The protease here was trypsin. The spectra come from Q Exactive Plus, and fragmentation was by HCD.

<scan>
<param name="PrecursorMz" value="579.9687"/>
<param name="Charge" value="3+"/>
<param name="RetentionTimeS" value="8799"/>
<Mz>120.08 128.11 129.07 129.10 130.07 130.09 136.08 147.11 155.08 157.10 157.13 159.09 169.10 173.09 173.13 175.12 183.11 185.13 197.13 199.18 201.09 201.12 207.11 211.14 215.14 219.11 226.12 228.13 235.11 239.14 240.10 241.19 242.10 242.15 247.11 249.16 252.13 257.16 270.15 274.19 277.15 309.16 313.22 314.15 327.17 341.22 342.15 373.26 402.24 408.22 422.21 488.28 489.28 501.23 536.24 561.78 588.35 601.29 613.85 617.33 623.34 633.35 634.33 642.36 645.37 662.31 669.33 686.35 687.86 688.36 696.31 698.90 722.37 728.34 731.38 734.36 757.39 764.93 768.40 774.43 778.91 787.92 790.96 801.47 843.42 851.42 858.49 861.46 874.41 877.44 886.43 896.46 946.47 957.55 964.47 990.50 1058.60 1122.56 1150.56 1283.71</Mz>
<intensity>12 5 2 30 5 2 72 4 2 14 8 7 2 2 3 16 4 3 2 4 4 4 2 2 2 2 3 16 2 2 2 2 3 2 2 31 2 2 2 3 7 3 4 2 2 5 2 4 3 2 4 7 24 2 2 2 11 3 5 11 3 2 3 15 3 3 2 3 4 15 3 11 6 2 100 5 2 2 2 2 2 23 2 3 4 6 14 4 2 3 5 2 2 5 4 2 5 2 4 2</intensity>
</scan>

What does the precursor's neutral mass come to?
Subtract 1.00728 from the m/z and multiply the result by 3: 1736.884 Da.

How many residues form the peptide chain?
Its length is 14 residues.

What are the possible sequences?
YLSERVESWVSQVR
Probability correct: 0.99
Alternatives: none in contention

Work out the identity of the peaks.
mz,ion
136.08,Imm-Y
159.09,Imm-W
173.13,int(LS-CO)
175.12,y1
183.11,int(LS-H2O)
201.12,int(LS)
228.13,int(QV)
249.16,a2
257.16,y2-NH3
274.19,y2
277.15,b2
402.24,y3
489.28,y4
588.35,y5
623.34,y10 2+
687.86,y11 2+
722.37,y12-H2O 2+
731.38,y12 2+
774.43,y6
778.91,y13-H2O 2+
787.92,y13 2+
861.46,y7
877.44,b7
946.47,b8-H2O
964.47,b8
990.50,y8
1122.56,a9
1150.56,b9

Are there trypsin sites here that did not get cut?
1, C-terminal to R5.

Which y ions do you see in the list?
y1, y2, y3, y4, y5, y6, y7, y8, y10, y11, y12 and y13.

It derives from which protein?
DNA-directed RNA polymerase I subunit RPA2 (Polr1B, P20028), residues 384 to 397.